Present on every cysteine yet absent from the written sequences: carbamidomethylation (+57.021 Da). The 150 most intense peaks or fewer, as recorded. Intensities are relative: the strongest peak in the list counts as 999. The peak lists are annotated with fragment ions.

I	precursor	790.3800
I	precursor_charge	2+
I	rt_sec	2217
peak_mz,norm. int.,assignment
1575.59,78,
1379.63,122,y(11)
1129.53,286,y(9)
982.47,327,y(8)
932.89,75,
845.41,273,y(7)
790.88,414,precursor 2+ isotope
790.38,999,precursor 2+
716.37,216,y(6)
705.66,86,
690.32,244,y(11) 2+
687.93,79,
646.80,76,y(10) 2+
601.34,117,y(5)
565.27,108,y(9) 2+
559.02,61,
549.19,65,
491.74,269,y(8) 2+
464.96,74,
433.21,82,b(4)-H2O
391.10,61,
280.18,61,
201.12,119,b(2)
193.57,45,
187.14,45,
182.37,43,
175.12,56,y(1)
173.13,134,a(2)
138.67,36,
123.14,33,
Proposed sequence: TVSYFHEDLQGQR (probable, 90%)
Mods: none
Molecular formula: C69H102N20O23
Calculated monoisotopic mass: 1578.7427 Da
Precursor mass error: +1.8 ppm
Taxon: Homo sapiens
Residues the ladder does not order: T1-V2, L9-Q12

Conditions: The sample is from Homo sapiens. These are HCD spectra.